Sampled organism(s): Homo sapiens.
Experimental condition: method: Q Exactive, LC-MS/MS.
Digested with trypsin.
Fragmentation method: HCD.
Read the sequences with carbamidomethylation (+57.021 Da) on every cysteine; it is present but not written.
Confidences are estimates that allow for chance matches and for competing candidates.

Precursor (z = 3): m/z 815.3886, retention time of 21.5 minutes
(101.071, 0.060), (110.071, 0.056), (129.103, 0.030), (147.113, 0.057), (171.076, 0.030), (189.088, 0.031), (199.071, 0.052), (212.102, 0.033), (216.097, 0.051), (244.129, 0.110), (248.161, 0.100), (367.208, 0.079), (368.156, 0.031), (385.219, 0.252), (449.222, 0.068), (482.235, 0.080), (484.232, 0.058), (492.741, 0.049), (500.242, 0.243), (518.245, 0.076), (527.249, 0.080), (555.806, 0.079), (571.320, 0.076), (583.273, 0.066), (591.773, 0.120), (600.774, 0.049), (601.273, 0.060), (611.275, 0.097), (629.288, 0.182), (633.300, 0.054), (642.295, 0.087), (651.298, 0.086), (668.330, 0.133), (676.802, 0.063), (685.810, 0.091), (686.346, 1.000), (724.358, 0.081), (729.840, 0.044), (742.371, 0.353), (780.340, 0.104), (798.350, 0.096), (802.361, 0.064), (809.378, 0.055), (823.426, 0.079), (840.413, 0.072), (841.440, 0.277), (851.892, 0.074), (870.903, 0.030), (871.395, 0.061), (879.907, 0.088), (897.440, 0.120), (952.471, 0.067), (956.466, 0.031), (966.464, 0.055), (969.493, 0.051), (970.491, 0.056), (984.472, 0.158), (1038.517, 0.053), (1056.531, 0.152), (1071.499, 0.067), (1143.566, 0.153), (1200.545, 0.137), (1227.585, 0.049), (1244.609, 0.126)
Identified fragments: 147.113 y1 +K; 248.161 y2 +T; 385.219 y3 +H; 500.242 y4 +N[+0.9840]; 629.288 y5 +E; 742.371 y6 +L; 841.440 y7 +V; 969.493 y8 +Q; 1056.531 y9 +S; 1143.566 y10 +S; 1244.609 y11 +T; 879.907 y17++; 571.320 b5; 686.346 b6 +D; 840.413 b8 +PG; 897.440 b9 +G; 449.222 b9++; 984.472 b10 +S; 492.741 b10++; 1071.499 b11 +S; 1200.545 b12 +E; 600.774 b12++; 651.298 b13++ +T; 802.361 b16++ +SSQ; 851.892 b17++ +V; 129.103 y1-H2O; 367.208 y3-H2O; 482.235 y4-H2O; 611.275 y5-H2O; 724.358 y6-H2O; 823.426 y7-H2O; 952.471 y8-NH3; 1038.517 y9-H2O; 1227.585 y11-NH3; 870.903 y17-H2O++; 871.395 y17-NH3++; 668.330 b6-H2O; 966.464 b10-H2O; 484.232 b10-NH3++; 527.249 b11-H2O++; 591.773 b12-H2O++; 642.295 b13-H2O++; 685.810 b14-H2O++; 809.378 precursor-H2O+++; 171.076 internal TS-H2O; 189.088 internal TS; 212.102 internal PGG; 216.097 internal SQ; 101.071 immonium Q; 110.071 immonium H; 601.273 b12++ isotope; 970.491 y8 isotope
Peptide candidates:
1) ERLTADPGGSSETSSQVLEN[+0.9840]HTK (0.98)
Calculated mass: 2443.1463 Da
Explained intensity: 88%
From protein: DNA repair protein complementing XP-C cells (XPC, Q01831)
Neutral mass: 2443.144 Da